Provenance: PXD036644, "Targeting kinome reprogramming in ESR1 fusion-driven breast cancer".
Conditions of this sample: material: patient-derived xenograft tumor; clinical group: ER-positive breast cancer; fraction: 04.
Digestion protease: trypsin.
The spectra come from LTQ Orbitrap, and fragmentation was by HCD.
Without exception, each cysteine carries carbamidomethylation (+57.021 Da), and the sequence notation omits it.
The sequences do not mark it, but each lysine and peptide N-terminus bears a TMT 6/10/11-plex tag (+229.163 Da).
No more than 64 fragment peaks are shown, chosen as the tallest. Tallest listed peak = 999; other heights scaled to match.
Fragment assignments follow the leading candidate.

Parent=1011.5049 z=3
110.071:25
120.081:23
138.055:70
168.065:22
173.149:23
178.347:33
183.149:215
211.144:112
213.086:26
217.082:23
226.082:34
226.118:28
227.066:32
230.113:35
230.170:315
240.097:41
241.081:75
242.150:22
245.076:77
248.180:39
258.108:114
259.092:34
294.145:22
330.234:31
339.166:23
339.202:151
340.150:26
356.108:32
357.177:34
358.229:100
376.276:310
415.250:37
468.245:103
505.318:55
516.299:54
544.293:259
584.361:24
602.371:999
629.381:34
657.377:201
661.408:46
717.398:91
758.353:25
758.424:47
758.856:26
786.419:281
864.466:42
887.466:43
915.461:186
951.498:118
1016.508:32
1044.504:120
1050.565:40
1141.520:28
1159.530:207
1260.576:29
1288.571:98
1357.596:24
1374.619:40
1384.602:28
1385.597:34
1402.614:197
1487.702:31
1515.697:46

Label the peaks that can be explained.
376.276: y1
505.318: y2
602.371: y3
717.398: y4
864.466: y5
951.498: y6
1050.565: y7
358.229: b1
415.250: b2
544.293: b3
657.377: b4
786.419: b5
915.461: b6
1044.504: b7
1159.530: b8
1288.571: b9
1402.614: b10
1515.697: b11
584.361: y3-H2O
1141.520: b8-H2O
1384.602: b10-H2O
1385.597: b10-NH3
330.234: a1
516.299: a3
629.381: a4
758.424: a5
887.466: a6
1016.508: a7
1260.576: a9
1374.619: a10
1487.702: a11
183.149: int LP-CO
211.144: int LP
213.086: int DP
217.082: int ED-CO
227.066: int ED-H2O
230.113: int QE-CO
240.097: int QE-H2O
241.081: int EE-H2O
242.150: int IQ
245.076: int ED
258.108: int QE
259.092: int EE
339.166: int ENL-H2O
339.202: int PIQ
357.177: int ENL
468.245: int PIQE
120.081: immonium F
230.170: tag ion

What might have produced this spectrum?
QGELEEEDENLPIQEVSFDPEK - 99%

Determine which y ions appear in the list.
y1, y2, y3, y4, y5, y6 and y7.

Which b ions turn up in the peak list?
b1, b2, b3, b4, b5, b6, b7, b8, b9, b10 and b11.